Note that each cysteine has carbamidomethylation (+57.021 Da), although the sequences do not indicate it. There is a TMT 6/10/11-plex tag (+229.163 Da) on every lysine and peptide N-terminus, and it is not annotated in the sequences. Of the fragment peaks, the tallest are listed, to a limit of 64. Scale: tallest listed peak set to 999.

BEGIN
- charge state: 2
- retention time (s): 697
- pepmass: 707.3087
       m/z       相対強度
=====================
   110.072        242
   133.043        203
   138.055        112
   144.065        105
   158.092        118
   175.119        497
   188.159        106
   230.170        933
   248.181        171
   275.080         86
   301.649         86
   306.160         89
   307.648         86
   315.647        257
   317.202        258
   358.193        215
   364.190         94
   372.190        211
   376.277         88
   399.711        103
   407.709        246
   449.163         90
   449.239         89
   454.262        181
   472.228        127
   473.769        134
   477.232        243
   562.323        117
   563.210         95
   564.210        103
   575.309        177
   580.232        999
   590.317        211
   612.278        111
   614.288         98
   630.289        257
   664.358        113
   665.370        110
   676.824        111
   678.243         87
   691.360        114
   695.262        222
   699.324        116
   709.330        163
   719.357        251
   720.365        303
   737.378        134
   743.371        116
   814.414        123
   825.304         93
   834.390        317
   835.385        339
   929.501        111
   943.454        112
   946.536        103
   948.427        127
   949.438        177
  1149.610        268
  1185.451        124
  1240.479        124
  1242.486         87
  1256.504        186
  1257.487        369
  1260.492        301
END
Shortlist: {"SCLEN[+0.9840]NCMR": "high, 99%"}
Calculated mass: 1412.6049 Da; Share of listed intensity explained: 41%; Bond coverage: 8 of 8; Protein match: Clusterin-like protein 1 (CLUL1, Q15846); Position in protein: 118-126; Taxon: Homo sapiens; Neutral mass: 1412.603 Da; Residues whose order the peaks leave open: none
Marked peaks: {"580.232": "y4", "230.170": "intact tag", "175.119": "y1", "834.390": "b5", "317.202": "b1", "719.357": "b4", "477.232": "b2", "695.262": "y5", "590.317": "b3", "133.043": "Imm-C(cam)", "948.427": "b6", "158.092": "y1-NH3", "562.323": "a3", "691.360": "a4", "563.210": "y4-NH3", "449.163": "y3-NH3", "449.239": "a2", "306.160": "y2"}

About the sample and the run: The specimen is from Homo sapiens. Recorded for this sample: material: vitreous humor. Proteins were proteolysed with trypsin. Setup: Orbitrap Exploris 480, HCD.